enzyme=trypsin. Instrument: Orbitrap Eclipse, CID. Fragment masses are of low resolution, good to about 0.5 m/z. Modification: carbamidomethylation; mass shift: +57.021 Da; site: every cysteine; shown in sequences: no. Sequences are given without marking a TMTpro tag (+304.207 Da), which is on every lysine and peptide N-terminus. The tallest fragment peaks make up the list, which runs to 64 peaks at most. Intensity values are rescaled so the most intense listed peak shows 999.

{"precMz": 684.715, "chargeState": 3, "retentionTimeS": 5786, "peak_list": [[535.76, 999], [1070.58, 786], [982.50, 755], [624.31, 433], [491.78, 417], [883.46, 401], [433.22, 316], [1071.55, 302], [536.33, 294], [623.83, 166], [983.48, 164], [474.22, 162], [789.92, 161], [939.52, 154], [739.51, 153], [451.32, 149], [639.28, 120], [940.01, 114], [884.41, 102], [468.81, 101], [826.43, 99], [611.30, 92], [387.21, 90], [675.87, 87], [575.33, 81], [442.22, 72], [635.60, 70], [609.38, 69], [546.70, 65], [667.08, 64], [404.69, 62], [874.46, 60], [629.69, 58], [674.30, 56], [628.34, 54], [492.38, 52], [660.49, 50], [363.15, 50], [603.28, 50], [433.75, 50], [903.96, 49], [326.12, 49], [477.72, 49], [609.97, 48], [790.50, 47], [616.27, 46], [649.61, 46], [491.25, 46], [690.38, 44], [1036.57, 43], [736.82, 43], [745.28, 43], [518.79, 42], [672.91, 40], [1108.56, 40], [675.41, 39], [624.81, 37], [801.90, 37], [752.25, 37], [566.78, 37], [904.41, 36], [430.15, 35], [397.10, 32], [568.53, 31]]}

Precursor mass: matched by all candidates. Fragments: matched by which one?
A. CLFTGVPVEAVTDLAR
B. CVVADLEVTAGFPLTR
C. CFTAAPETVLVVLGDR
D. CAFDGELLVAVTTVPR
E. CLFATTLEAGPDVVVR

It is A, CLFTGVPVEAVTDLAR. Match counts for b and y ions: 10 for A, 2 for B, 0 for C, 2 for D and 0 for E.

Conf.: fairly high, 90%
Fragment matches: 535.76: y10²⁺, 1070.58: y10, 982.50: b6, 491.78: b6²⁺, 883.46: b5, 1071.55: y10 isotope, 983.48: b6 isotope, 474.22: y4, 789.92: b12²⁺, 939.52: b15²⁺, 739.51: b11²⁺, 884.41: b5 isotope, 826.43: b4, 575.33: y5, 874.46: y8, 674.30: y6, 903.96: b14²⁺